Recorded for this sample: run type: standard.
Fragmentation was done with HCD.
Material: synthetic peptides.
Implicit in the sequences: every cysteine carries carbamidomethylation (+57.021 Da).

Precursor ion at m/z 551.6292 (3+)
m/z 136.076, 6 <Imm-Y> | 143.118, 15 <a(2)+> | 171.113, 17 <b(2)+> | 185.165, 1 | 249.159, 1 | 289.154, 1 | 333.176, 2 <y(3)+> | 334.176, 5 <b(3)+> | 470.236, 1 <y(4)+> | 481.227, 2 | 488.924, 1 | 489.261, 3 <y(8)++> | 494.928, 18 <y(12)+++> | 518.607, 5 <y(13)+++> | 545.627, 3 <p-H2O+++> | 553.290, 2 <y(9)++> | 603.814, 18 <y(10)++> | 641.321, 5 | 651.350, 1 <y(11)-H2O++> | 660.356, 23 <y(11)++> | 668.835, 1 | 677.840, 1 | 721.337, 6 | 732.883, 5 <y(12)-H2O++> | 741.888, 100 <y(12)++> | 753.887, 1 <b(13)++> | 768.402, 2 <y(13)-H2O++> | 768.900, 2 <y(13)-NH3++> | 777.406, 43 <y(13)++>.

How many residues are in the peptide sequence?
Peptide length = 14 residues.

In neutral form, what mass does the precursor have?
1651.866 Da, the result of (m/z minus 1.00728) times 3.

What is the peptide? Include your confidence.
VAYLTQHEKIHGEK
Conf.: 99%